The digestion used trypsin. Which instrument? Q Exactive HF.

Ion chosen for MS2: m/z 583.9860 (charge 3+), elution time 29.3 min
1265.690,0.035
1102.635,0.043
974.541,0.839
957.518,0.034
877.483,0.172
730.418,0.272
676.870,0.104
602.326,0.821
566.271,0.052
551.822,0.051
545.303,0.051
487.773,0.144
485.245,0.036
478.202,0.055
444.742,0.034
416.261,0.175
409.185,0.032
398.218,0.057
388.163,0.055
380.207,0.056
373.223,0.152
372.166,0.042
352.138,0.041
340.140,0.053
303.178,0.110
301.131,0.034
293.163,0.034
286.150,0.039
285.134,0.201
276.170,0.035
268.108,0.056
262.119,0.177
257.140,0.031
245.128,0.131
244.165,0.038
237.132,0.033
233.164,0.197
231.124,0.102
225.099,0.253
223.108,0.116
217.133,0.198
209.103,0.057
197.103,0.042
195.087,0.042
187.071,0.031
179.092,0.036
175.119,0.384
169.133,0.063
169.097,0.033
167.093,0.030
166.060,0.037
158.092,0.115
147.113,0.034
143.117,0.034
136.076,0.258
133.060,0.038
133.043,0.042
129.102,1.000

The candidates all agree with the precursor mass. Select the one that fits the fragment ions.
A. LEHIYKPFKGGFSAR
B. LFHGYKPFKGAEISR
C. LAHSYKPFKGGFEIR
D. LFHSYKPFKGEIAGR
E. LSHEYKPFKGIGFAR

Answer D: LFHSYKPFKGEIAGR. Looking at matched b and y ions, we get 1 for A, 3 for B, 1 for C, 15 for D and 1 for E.

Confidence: 99%
Interpreted peaks: {"immonium Y": 136.076, "y1-NH3": 158.092, "y1": 175.119, "int. GE": 187.071, "int. HS-CO": 197.103, "int. PF-CO": 217.133, "int. HS": 225.099, "a2": 233.164, "int. PF": 245.128, "int. FH-CO": 257.140, "int. FK": 276.170, "int. FH": 285.134, "y3-NH3": 286.150, "y3": 303.178, "int. FHS": 372.166, "int. KPF": 373.223, "b3-H2O": 380.207, "int. HSY": 388.163, "b3": 398.218, "y4": 416.261, "b4": 485.245, "y9^2": 487.773, "y5": 545.303, "y10^2": 551.822, "y6": 602.326, "y12^2": 676.870, "y7": 730.418, "y8": 877.483, "y9-NH3": 957.518, "y9": 974.541, "y10": 1102.635, "y11": 1265.690}